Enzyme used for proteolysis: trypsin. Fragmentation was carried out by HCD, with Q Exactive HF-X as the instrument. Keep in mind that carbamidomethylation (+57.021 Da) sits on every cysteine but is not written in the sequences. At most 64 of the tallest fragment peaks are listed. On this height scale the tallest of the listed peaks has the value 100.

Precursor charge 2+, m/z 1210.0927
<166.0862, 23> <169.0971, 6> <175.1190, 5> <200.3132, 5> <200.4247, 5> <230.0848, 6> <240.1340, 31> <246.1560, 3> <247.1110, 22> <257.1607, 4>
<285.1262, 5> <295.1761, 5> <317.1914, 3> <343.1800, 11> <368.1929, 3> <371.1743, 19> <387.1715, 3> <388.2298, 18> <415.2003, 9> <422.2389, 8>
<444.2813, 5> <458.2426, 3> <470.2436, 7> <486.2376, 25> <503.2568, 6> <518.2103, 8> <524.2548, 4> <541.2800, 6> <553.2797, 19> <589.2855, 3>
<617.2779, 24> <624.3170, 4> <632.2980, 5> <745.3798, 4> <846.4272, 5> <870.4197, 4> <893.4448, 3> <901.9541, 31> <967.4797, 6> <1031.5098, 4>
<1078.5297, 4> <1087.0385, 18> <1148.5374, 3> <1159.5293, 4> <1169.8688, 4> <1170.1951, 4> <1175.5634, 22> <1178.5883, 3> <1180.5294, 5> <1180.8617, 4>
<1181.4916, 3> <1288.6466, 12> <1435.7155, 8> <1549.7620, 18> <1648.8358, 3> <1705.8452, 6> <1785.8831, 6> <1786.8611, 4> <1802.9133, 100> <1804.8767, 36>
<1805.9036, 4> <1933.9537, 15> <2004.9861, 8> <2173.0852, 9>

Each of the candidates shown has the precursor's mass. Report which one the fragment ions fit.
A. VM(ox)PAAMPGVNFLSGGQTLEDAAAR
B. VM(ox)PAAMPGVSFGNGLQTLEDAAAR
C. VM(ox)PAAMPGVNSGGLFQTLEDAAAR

Final answer: A, VM(ox)PAAMPGVNFLSGGQTLEDAAAR.

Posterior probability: 99%
Annotation:
169.0971,int(PA)
175.1190,y1
240.1340,int(PAA)
246.1560,y2
247.1110,b2
317.1914,y3
368.1929,int(PGVN)
371.1743,int(PAAM)
387.1715,int(M(ox)PAA)
388.2298,y4
415.2003,b4
422.2389,b5-CH4SO
458.2426,a5
486.2376,b5
503.2568,y5
553.2797,b6-CH4SO
589.2855,a6
617.2779,b6
632.2980,y6
745.3798,y7
846.4272,y8
870.4197,b9
893.4448,y18-NH3++
901.9541,y18++
967.4797,y19++
1031.5098,y10
1078.5297,y22-NH3++
1087.0385,y22++
1175.5634,y12
1288.6466,y13
1435.7155,y14
1549.7620,y15
1648.8358,y16
1705.8452,y17
1785.8831,y18-NH3
1802.9133,y18
1933.9537,y19
2004.9861,y20
2173.0852,y22